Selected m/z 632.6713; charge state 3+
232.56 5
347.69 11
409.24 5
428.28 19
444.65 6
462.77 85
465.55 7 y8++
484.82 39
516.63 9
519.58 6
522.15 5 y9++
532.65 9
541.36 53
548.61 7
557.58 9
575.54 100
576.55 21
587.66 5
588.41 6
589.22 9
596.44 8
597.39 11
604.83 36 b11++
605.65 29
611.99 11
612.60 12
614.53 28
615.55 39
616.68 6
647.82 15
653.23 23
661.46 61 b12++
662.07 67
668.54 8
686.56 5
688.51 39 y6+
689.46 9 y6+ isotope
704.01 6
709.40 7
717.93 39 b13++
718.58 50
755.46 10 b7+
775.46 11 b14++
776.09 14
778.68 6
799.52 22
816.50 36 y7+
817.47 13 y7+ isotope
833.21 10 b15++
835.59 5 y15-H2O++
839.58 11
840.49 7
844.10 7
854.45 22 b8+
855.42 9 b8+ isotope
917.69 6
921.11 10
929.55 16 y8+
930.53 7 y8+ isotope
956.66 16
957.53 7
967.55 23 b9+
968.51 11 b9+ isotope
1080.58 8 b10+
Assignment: AHADVFNVLLQILDDGR
Match probability: 0.99
Alternatives: n/a
PTMs: none
Formula: C84H134N24O26
Mass error: +1.0 ppm
Backbone bonds with an ion: 9 of 16
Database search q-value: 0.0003
Residues the ladder does not order: A1-N7, G16-R17

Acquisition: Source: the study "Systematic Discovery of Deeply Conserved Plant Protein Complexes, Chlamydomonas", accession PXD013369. Species sampled: Chlamydomonas reinhardtii. Recorded for this sample: run type: fraction series; material: whole cells; fraction: 50. Protease: trypsin. Precursor fragmentation: CID. Fragments were measured at unit resolution, so match them within 0.5 m/z.